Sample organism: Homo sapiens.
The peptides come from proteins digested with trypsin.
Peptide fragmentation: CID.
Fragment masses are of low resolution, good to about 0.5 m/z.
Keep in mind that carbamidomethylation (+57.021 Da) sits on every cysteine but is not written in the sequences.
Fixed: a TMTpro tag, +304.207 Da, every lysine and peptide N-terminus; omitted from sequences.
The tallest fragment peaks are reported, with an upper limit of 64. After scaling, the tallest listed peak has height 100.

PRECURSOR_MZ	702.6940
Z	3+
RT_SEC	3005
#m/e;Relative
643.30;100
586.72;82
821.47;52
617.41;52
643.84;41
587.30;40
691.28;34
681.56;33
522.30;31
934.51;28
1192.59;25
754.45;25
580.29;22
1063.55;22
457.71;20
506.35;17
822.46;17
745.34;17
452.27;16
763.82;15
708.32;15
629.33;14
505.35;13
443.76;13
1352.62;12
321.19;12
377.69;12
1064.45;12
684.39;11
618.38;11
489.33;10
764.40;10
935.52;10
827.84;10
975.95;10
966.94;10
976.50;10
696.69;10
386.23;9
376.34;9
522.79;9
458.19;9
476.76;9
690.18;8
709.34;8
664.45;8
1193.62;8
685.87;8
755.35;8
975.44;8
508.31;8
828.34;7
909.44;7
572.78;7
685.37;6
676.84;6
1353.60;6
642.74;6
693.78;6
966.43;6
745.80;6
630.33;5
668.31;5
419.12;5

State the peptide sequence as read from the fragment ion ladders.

The precursor at m/z 702.6940 with charge 3+ has a neutral mass of 2105.060 Da.

Beginning at water plus a proton (19.018), read the y ions from the C-terminus:
y? 452.27: +433.25 = an open gap
y? 580.29: +128.02 = Q
y? 708.32: +128.03 = Q
y? 821.47: +113.15 = L/I
y? 934.51: +113.04 = L/I
y? 1063.55: +129.04 = E
y? 1192.59: +129.04 = E
y? 1352.62: +160.03 = C(+57.02)
Last y ion to whole peptide (MH+): 753.45 = an open gap

The b-ion series, read from the N-terminus, with a start of 1.007 (one proton):
b1 376.34: +375.33 = A with the terminal +304.21
b2 489.33: +112.99 = L/I
b3 617.41: +128.08 = Q
b4 754.45: +137.04 = H

These singly charged ions give only part of the sequence: ALQHCEELLQQ[gap 433.25]. L is written for L/I.

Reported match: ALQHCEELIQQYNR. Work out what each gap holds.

433.25 Da is YNR, whose residues add up to 433.207.
The peptide's calculated mass is 2105.065 Da.

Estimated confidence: firm, 99%
Assignments: 376.34 = b1, 377.69 = b4++, 452.27 = y3, 457.71 = b5++, 489.33 = b2, 522.30 = b6++, 580.29 = y4, 586.72 = b7++, 617.41 = b3, 618.38 = b3 isotope, 643.30 = b8++, 676.84 = y10++, 696.69 = parent-H2O+++, 708.32 = y5, 709.34 = y5 isotope, 745.34 = y11++, 754.45 = b4, 755.35 = b4 isotope, 763.82 = b10++, 821.47 = y6, 822.46 = y6 isotope, 827.84 = b11++, 909.44 = b12++, 934.51 = y7, 935.52 = y7 isotope, 966.94 = b13++, 1063.55 = y8, 1064.45 = y8 isotope, 1192.59 = y9, 1193.62 = y9 isotope, 1352.62 = y10, 1353.60 = y10 isotope